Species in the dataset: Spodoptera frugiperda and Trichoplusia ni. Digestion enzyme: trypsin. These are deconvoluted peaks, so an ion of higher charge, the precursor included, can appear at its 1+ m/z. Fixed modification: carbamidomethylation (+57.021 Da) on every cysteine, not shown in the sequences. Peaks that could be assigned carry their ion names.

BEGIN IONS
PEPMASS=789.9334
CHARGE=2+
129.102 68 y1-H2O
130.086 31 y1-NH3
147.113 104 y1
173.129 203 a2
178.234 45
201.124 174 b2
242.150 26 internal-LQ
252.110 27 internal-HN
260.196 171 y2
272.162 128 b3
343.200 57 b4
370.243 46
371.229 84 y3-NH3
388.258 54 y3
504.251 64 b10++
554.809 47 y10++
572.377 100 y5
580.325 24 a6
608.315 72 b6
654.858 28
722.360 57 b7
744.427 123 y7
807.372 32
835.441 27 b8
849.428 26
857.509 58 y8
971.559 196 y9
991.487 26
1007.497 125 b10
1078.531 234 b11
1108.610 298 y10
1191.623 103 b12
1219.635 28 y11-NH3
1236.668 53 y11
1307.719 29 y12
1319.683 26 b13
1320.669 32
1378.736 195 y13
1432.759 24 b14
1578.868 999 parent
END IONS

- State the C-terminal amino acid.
  K, lysine.

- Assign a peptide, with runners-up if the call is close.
  TVAAQHNLGDALQLK, 99%

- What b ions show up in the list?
  b2, b3, b4, b6, b7, b8, b10, b11, b12, b13 and b14.